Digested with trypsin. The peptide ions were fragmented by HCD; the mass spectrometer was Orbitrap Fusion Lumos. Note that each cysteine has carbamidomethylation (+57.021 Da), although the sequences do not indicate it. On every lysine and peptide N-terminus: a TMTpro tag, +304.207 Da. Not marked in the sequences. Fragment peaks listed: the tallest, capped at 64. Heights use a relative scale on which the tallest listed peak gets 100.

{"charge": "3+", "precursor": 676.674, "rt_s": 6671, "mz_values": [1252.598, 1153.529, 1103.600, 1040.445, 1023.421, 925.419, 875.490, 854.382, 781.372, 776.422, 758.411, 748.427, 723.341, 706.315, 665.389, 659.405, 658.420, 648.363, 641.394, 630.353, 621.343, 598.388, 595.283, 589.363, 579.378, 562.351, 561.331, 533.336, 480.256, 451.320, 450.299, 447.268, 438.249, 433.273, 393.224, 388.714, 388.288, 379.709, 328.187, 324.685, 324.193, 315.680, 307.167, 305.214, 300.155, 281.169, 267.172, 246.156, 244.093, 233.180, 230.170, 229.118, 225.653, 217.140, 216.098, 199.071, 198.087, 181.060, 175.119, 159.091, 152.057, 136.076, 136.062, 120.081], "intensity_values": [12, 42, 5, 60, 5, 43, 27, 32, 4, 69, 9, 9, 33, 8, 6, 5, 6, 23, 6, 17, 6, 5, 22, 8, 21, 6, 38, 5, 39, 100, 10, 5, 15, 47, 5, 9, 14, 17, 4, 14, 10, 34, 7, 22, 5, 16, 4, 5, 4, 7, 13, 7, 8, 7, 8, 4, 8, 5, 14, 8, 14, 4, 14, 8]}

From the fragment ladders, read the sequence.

Since the precursor at m/z 676.674 has charge 3+, its neutral mass is 2027.000 Da.

Reading the y ions from the C-terminus, with water plus a proton (19.018) as the start:
y1 175.119: +156.101 = R
y2 246.156: +71.037 = A
y3 393.224: +147.068 = F
y4 480.256: +87.032 = S
y5 595.283: +115.027 = D
y6 723.341: +128.058 = Q
y7 854.382: +131.041 = M
y8 925.419: +71.037 = A
y9 1040.445: +115.026 = D
y10 1153.529: +113.084 = L/I
y11 1252.598: +99.069 = V
Going from the last y ion to the whole peptide (MH+): 775.41 = an open gap

Reading from the N-terminal end, the b series starts at a proton (1.007):
b1 433.273: +432.266 = Q with the terminal +304.21
b2 561.331: +128.058 = Q
b3 648.363: +87.032 = S
b4 776.422: +128.059 = Q
b5 875.490: +99.068 = V
b7 1103.600: +228.110 = a gap (could be D + L/I, or E + V, or M + P, in either order)

Assigned peptide QQSQVLDAMQDSFAR, theoretical mass 2027.007 Da. The ladders do not distinguish L from I.

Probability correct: 0.99
Fragment ions: 776.422 [b(4)] | 1040.445 [y(9)] | 433.273 [b(1)] | 925.419 [y(8)] | 1153.529 [y(10)] | 480.256 [y(4)] | 561.331 [b(2)] | 723.341 [y(6)] | 854.382 [y(7)] | 875.490 [b(5)] | 648.363 [b(3)] | 305.214 [tag ion] | 595.283 [y(5)] | 630.353 [b(3)-H2O] | 175.119 [y(1)] | 1252.598 [y(11)] | 758.411 [b(4)-H2O] | 748.427 [a(4)] | 216.098 [int QS] | 198.087 [int QS-H2O] | 120.081 [imm. F] | 706.315 [y(6)-NH3] | 229.118 [int LD] | 1103.600 [b(7)] | 300.155 [int LDA] | 1023.421 [y(9)-NH3] | 246.156 [y(2)] | 393.224 [y(3)] | 533.336 [a(2)] | 244.093 [int QD] | 328.187 [int VLD]